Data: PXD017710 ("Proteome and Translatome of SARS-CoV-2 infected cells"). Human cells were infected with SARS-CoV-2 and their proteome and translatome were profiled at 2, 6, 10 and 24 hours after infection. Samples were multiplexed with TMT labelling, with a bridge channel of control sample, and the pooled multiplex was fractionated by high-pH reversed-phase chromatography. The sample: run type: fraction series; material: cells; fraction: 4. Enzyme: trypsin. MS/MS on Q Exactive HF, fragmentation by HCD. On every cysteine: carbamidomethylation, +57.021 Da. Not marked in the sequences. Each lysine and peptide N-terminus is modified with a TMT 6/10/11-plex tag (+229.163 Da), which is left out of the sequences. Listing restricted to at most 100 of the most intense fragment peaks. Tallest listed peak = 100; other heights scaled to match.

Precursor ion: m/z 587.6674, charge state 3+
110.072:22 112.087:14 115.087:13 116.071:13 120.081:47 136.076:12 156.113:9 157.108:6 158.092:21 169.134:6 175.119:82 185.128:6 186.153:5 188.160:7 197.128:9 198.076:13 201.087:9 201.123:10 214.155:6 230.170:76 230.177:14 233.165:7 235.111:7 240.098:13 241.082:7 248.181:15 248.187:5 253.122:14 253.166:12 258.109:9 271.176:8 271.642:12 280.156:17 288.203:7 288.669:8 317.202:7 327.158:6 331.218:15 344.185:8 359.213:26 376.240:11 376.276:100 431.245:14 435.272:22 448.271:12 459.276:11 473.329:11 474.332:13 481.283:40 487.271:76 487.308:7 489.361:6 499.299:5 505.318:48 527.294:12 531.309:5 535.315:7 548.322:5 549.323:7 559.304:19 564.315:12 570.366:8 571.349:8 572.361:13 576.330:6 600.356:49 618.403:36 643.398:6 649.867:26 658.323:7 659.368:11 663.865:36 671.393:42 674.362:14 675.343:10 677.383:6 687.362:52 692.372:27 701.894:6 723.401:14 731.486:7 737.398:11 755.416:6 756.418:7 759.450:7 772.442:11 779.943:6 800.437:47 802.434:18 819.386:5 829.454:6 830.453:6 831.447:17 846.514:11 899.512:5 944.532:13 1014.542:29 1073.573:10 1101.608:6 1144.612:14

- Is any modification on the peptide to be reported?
  No modifications to list.

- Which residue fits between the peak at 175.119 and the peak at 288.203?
  It works out to 113.084, which fits leucine or isoleucine (L/I) (residue mass 113.084).

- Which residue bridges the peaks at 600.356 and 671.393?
  The residue mass of alanine (A) is 71.037, which matches the gap of 71.037.

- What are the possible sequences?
  1) EQLAELRQEFLR (99%)

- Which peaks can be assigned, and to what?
  y1 (175.12) | y2 (288.20) | y3 (435.27) | y4 (564.32) | y5 (692.37) | y7 2+ (481.28) | y11 2+ (701.89) | b1 (359.21) | b2 (487.27) | b3 (600.36) | b4 (671.39) | b5 (800.44) | b7 2+ (535.32) | b9 2+ (663.87) | b10 2+ (737.40) | y1-H2O (157.11) | y1-NH3 (158.09) | y2-NH3 (271.18) | y5-H2O (674.36) | y5-NH3 (675.34) | y6-NH3 (831.45) | y7-NH3 (944.53) | y8-NH3 (1073.57) | y9-NH3 (1144.61) | a1 (331.22) | a2 (459.28) | a3 (572.36) | a4 (643.40) | a5 (772.44) | int. LA (185.13) | int. AE (201.09) | int. QE-H2O (240.10) | int. QE (258.11) | int. ELRQ (527.29) | Imm-R-NH3 (112.09) | Imm-F (120.08) | intact tag (230.17)

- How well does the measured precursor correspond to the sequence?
  Since the calculated m/z is 587.6667, the error works out to +1.1 ppm.